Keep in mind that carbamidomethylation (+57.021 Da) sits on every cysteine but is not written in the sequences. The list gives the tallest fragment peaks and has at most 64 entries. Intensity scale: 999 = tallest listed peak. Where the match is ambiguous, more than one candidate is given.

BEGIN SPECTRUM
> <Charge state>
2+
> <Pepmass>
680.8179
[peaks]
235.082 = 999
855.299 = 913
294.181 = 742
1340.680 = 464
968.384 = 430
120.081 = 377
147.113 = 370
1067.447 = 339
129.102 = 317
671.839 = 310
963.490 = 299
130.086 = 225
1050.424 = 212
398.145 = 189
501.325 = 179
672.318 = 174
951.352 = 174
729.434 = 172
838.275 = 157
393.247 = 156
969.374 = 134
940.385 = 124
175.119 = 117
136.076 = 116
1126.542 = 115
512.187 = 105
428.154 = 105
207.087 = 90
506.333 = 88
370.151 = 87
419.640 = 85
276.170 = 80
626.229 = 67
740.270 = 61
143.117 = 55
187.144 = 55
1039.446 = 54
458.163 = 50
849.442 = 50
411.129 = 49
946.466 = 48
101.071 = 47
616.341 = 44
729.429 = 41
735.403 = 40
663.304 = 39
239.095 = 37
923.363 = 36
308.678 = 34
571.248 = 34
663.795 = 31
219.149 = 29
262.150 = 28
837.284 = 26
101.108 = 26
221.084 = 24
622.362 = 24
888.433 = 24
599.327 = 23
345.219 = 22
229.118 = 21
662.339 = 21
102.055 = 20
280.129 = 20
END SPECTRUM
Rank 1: D(-h2o)HYNNNDIVFK
Est. probability: 0.90
Alternative assignments: none in contention
Formula: C61H85N17O19 | Monoisotopic mass: 1359.6208 Da | Mass error: +0.4 ppm | Intensity explained: 76% | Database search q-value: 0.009 | Protein: Conserved repeat domain protein (Fjoh_3952, A5FCV7) | Neutral mass: 1359.621 Da | Stretches of unproven order: D1-H2
Ions assigned:
147.11,y1
294.18,y2
393.25,y3
506.33,y4
735.40,y6
849.44,y7
963.49,y8
1126.54,y9
235.08,b2
398.15,b3
512.19,b4
626.23,b5
740.27,b6
855.30,b7
428.15,b7++
968.38,b8
1067.45,b9
129.10,y1-H2O
130.09,y1-NH3
276.17,y2-H2O
946.47,y8-NH3
837.28,b7-H2O
838.28,b7-NH3
419.64,b7-NH3++
951.35,b8-NH3
1050.42,b9-NH3
207.09,a2
370.15,a3
940.39,a8
229.12,int(DI)
458.16,int(NNND)
101.11,Imm-K
120.08,Imm-F
136.08,Imm-Y

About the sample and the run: Sample organism: Flavobacterium johnsoniae. Experimental condition: strain: CJ1827 (streptomycin-resistant derivative of ATCC 17061); material: cell lysate; medium: Casitone Yeast Extract (CYE); extract: anti-GFP co-immunoprecipitation after DSSO cross-linking. The protease used was trypsin. Acquired on Q Exactive Plus. Multiply charged fragments may be listed at their singly charged m/z, since the data were charge-deconvoluted.